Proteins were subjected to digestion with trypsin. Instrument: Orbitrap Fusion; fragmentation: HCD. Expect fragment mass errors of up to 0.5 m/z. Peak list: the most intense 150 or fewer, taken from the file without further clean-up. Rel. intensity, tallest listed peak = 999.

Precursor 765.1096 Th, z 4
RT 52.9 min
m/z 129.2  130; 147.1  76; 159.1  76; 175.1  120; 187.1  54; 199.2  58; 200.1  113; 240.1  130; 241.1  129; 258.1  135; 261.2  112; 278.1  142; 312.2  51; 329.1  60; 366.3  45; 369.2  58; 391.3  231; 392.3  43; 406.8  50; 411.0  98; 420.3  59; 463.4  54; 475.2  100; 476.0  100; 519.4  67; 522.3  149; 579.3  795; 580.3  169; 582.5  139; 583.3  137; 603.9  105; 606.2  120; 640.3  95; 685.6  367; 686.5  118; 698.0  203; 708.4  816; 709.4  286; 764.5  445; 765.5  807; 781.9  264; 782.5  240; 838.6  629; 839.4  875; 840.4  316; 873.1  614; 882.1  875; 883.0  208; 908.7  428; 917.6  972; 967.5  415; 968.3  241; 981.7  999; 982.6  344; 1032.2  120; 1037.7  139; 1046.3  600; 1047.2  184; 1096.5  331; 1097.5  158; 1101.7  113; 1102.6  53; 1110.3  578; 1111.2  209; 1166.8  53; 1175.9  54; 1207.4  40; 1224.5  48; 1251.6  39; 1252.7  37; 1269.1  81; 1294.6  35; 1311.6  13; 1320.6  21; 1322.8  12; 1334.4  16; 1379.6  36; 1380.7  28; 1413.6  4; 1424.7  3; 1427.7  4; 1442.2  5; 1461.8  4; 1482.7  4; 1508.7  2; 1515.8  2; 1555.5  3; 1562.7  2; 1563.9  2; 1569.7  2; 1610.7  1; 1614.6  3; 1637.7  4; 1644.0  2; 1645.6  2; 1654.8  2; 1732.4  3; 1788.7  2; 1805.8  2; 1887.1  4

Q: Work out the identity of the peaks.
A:
- b20²⁺, 981.7
- b19²⁺, 917.6
- b18²⁺, 882.1
- y7, 839.4
- y6, 708.4
- y5, 579.3
- b17²⁺, 838.6
- b18-H2O²⁺, 873.1
- b21²⁺, 1046.3
- b22²⁺, 1110.3
- b19-H2O²⁺, 908.7
- y8, 967.5
- y9, 1096.5
- y7+i, 840.4
- y6+i, 709.4
- b16²⁺, 781.9
- y8+i, 968.3
- y3, 391.3
- b21³⁺, 698.0
- y5+i, 580.3
- y9+i, 1097.5
- y4, 522.3
- y2, 278.1
- y1 or b2, 175.1
- y2-NH3, 261.2
- b7, 640.3
- a2, 147.1
- y7²⁺, 420.3
- b23²⁺, 1175.9
- b10²⁺, 463.4
- b23-H2O²⁺, 1166.8
- b9²⁺, 406.8
- y10, 1224.5
- y3+i, 392.3

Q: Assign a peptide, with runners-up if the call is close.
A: SSEAAHGATLPTRGPELSAQEQMEGMLCR
Posterior probability: 99%
Competing matches: none